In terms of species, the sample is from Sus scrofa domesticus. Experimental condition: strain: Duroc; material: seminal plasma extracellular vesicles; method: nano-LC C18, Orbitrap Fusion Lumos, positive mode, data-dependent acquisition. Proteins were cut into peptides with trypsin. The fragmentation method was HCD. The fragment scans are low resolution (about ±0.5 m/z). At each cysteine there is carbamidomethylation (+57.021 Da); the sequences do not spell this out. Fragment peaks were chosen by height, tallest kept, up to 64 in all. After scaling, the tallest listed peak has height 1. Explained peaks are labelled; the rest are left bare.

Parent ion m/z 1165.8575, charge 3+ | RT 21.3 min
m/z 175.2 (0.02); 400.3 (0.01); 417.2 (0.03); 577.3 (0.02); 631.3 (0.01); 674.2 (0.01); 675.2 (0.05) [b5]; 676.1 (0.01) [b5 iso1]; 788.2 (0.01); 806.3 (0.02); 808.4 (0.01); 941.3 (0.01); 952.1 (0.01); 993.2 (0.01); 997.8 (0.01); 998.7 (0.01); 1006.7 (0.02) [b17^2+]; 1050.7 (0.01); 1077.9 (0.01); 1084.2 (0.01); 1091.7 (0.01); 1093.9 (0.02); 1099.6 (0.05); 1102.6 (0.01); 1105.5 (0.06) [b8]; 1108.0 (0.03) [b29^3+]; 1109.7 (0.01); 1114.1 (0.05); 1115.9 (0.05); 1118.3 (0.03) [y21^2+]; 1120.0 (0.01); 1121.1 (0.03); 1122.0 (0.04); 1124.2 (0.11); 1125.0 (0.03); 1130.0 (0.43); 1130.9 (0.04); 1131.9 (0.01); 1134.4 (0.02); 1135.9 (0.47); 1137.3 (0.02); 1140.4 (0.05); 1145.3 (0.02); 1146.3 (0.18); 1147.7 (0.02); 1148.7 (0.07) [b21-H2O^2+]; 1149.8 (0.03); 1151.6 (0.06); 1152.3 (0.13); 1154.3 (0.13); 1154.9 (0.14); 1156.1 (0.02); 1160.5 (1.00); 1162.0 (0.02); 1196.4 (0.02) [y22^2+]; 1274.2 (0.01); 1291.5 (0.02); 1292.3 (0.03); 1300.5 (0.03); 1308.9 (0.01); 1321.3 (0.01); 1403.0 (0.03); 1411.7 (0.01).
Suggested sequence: GWRCDNCRRPGAELGPEGSTGHSYNQYSQR
ID confidence: 0.90
PTMs: only the fixed ones; Elemental formula: C143H215N51O49S2; Explained intensity: 7%; Cleavages seen: 5 of 29; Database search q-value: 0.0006; Order not shown by the fragments: G1-D5, N6-R8, P10-E17, G18-Q29